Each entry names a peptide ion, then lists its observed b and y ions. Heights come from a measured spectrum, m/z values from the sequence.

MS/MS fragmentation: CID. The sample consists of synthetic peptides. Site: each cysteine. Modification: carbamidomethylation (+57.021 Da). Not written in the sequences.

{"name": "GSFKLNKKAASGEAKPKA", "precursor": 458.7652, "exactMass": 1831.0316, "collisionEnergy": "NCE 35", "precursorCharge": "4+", "x": [145.061, 172.116, 215.131, 218.150, 222.152, 234.138, 257.671, 259.154, 263.148, 267.158, 292.129, 315.203, 322.192, 324.179, 349.210, 350.703, 353.205, 378.221, 388.227, 394.219, 395.903, 397.228, 429.738, 433.917, 440.242, 443.298, 452.274, 463.921, 465.256, 471.612, 487.793, 506.619, 514.310, 514.335, 523.311, 529.304, 533.308, 538.970, 563.333, 566.827, 581.669, 592.344, 593.351, 595.338, 643.377, 647.351, 659.859, 695.378, 700.399, 706.915, 759.425, 775.446, 787.431, 807.952, 844.496, 858.468, 903.541, 929.505, 974.578, 1045.615, 1185.695], "height": [17, 2, 7, 7, 9, 1, 412, 19, 5, 14, 17, 255, 8, 19, 7, 59, 163, 25, 19, 128, 39, 23, 999, 90, 469, 428, 411, 3, 57, 117, 57, 65, 396, 396, 95, 270, 116, 87, 382, 137, 779, 26, 45, 150, 82, 44, 362, 105, 41, 7, 55, 97, 41, 17, 2, 11, 7, 8, 1, 4, 1], "label": ["b2", "y5+++", "y6+++", "y2", "y4++", "y7+++", "y5++", "b7+++", "y8+++", "b5++", "b3", "y3", "y6++", "b6++", "b10+++", "y7++", "y11+++", "b11+++", "b7++", "y8++", "y12+++", "b12+++", "y9++", "y13+++", "b13+++", "y4", "b8++", "b14+++", "y10++", "y14+++", "b9++", "b15+++", "y15+++", "y5", "b10++", "y11++", "b5", "b16+++", "y16+++", "b11++", "b17+++", "y17+++", "y12++", "b12++", "y6", "b6", "b13++", "b14++", "y7", "y14++", "b15++", "b7", "y8", "b16++", "y16++", "y9", "b8", "y10", "b9", "b10", "y12"]}

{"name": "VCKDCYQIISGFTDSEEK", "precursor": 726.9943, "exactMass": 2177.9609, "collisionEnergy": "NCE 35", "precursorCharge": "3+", "x": [260.106, 276.155, 304.132, 332.133, 388.201, 405.198, 428.190, 456.701, 477.694, 492.230, 500.217, 503.228, 534.236, 556.759, 590.778, 607.257, 613.301, 634.294, 662.805, 663.259, 677.330, 708.305, 736.339, 758.862, 786.863, 826.322, 838.877, 844.376, 855.373, 887.892, 896.391, 912.395, 952.414, 954.381, 960.438, 999.427, 1016.935, 1067.465, 1112.511, 1180.549, 1225.595, 1267.581, 1324.602, 1353.653], "height": [38, 27, 1, 8, 72, 30, 42, 18, 131, 56, 49, 18, 531, 111, 415, 147, 112, 411, 94, 110, 33, 272, 6, 8, 130, 40, 22, 76, 301, 27, 28, 780, 37, 101, 117, 999, 82, 159, 273, 49, 59, 2, 8, 7], "label": ["b2", "y2", "y5++", "b5++", "b3", "y3", "y7++", "y8++", "b7++", "y4", "y9++", "b4", "b8++", "y10++", "b9++", "y5", "y11++", "b10++", "b11++", "b5", "y12++", "y6", "b12++", "y13++", "b13++", "b6", "y14++", "b14++", "y7", "b15++", "y15++", "y8", "b16++", "b7", "y16++", "y9", "b17++", "b8", "y10", "b9", "y11", "b10", "b11", "y12"]}

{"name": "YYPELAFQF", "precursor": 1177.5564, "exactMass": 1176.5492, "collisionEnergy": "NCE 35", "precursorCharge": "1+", "x": [424.187, 441.213, 512.250, 553.229, 625.334, 666.313, 737.350, 851.430, 884.419, 1012.477, 1014.493], "height": [3, 24, 14, 23, 39, 129, 302, 999, 463, 551, 9], "label": ["b3", "y3", "y4", "b4", "y5", "b5", "b6", "y7", "b7", "b8", "y8"]}

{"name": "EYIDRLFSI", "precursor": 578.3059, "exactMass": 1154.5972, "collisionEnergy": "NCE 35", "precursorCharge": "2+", "x": [219.134, 293.113, 318.197, 366.202, 375.711, 395.708, 406.197, 432.253, 469.243, 479.286, 512.759, 521.224, 635.388, 677.325, 750.414, 790.409, 863.499, 937.478, 1024.510, 1026.562], "height": [999, 136, 1, 361, 1, 4, 35, 104, 47, 96, 295, 26, 123, 80, 416, 258, 377, 730, 114, 4], "label": ["y2", "b2", "y5++", "y3", "y6++", "b6++", "b3", "y7++", "b7++", "y4", "b8++", "b4", "y5", "b5", "y6", "b6", "y7", "b7", "b8", "y8"]}

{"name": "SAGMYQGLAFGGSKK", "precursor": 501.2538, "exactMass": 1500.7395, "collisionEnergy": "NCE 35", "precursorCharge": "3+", "x": [147.113, 159.076, 210.134, 216.098, 238.645, 275.208, 312.179, 347.138, 347.698, 362.240, 419.261, 432.751, 476.283, 510.202, 578.311, 623.351, 638.260, 643.832, 672.342, 678.324, 694.388, 695.282, 707.861, 808.366, 864.494, 879.403, 1083.493, 1140.514, 1155.616], "height": [1, 37, 1, 14, 1, 1, 1, 8, 3, 1, 1, 4, 12, 1, 108, 2, 2, 43, 999, 1, 2, 3, 17, 1, 2, 1, 1, 1, 1], "label": ["y1", "b2", "y4++", "b3", "y5++", "y2", "y6++", "b4", "y7++", "y3", "y4", "y9++", "y5", "b5", "y11++", "y6", "b6", "y12++", "y13++", "b14++", "y7", "b7", "y14++", "b8", "y9", "b9", "b11", "b12", "y11"]}

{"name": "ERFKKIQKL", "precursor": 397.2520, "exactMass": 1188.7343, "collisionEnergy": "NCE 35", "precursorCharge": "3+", "x": [132.102, 251.173, 260.197, 281.161, 286.151, 315.221, 345.208, 379.268, 388.255, 433.219, 452.803, 465.780, 501.340, 529.827, 530.853, 561.314, 629.434, 689.409, 757.529, 802.493, 930.552], "height": [106, 34, 72, 86, 45, 363, 338, 283, 196, 26, 50, 209, 287, 999, 840, 333, 86, 21, 2, 22, 12], "label": ["y1", "y4++", "y2", "b4++", "b2", "y5++", "b5++", "y6++", "y3", "b3", "y7++", "b7++", "y4", "b8++", "y8++", "b4", "y5", "b5", "y6", "b6", "b7"]}

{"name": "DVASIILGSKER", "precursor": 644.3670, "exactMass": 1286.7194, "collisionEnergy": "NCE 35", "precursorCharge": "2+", "x": [215.103, 286.140, 304.162, 345.201, 373.172, 401.743, 432.257, 458.285, 486.256, 492.790, 501.801, 519.289, 537.319, 557.311, 576.310, 586.854, 599.340, 689.394, 712.424, 769.445, 802.478, 856.477, 915.562, 984.572, 1002.594, 1073.631, 1113.615], "height": [106, 75, 47, 18, 97, 58, 68, 70, 97, 16, 232, 177, 519, 1, 999, 170, 175, 652, 52, 18, 810, 13, 170, 10, 134, 108, 62], "label": ["b2", "b3", "y2", "y6++", "b4", "y7++", "y3", "y8++", "b5", "b10++", "y9++", "y4", "y10++", "b11++", "y5", "y11++", "b6", "y6", "b7", "b8", "y7", "b9", "y8", "b10", "y9", "y10", "b11"]}

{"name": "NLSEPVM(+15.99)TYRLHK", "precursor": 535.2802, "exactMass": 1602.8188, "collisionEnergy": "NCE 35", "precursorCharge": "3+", "x": [199.132, 228.134, 277.182, 284.172, 315.166, 358.714, 397.256, 409.238, 444.209, 482.755, 541.262, 553.357, 580.816, 640.330, 645.337, 688.853, 716.420, 729.364, 787.365, 817.468, 888.413, 1063.572], "height": [5, 85, 1, 1, 9, 5, 2, 5, 13, 6, 1, 2, 103, 4, 100, 999, 3, 14, 1, 1, 2, 1], "label": ["y3++", "b2", "y4++", "y2", "b3", "y5++", "y3", "y6++", "b4", "y7++", "b5", "y4", "y9++", "b6", "y10++", "y11++", "y5", "b12++", "b7", "y6", "b8", "y8"]}

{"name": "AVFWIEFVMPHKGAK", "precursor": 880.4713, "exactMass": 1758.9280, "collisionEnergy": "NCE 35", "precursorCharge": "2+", "x": [275.171, 318.181, 403.266, 434.247, 504.261, 540.325, 572.303, 617.345, 637.378, 679.342, 721.884, 743.389, 746.387, 768.419, 771.900, 795.419, 807.419, 867.487, 893.456, 992.524, 1014.555, 1123.564, 1143.598, 1220.617, 1256.682, 1357.676, 1442.761, 1485.771, 1542.793, 1589.830, 1613.830, 1688.898], "height": [62, 87, 91, 8, 245, 148, 60, 203, 999, 59, 198, 22, 355, 906, 104, 665, 274, 450, 206, 417, 550, 194, 828, 64, 429, 67, 76, 133, 31, 7, 35, 1], "label": ["y3", "b3", "y4", "y8++", "b4", "y5", "y10++", "b5", "y6", "b11++", "y12++", "b12++", "b6", "y7", "b13++", "y13++", "b14++", "y8", "b7", "b8", "y9", "b9", "y10", "b10", "y11", "b11", "y12", "b12", "b13", "y13", "b14", "y14"]}

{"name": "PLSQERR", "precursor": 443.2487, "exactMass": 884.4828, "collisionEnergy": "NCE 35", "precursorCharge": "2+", "x": [175.119, 211.144, 298.176, 331.220, 338.180, 356.193, 394.722, 426.235, 460.263, 555.277, 588.321, 675.353, 711.378, 788.437], "height": [534, 161, 94, 999, 257, 67, 274, 392, 54, 698, 44, 172, 433, 32], "label": ["y1", "b2", "b3", "y2", "y5++", "b6++", "y6++", "b4", "y3", "b5", "y4", "y5", "b6", "y6"]}

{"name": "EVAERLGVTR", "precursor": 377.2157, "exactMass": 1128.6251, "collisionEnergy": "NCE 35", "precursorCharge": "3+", "x": [175.119, 188.121, 216.632, 229.118, 273.174, 276.167, 293.153, 300.155, 349.695, 351.224, 375.235, 378.206, 415.746, 429.198, 432.257, 451.264, 478.264, 500.799, 545.341, 585.299, 698.383, 755.405], "height": [168, 82, 127, 21, 69, 248, 20, 14, 18, 790, 43, 1, 688, 9, 999, 722, 20, 23, 84, 34, 17, 1], "label": ["y1", "y3++", "y4++", "b2", "y5++", "y2", "b5++", "b3", "b6++", "y6++", "y3", "b7++", "y7++", "b4", "y4", "y8++", "b9++", "y9++", "y5", "b5", "b6", "b7"]}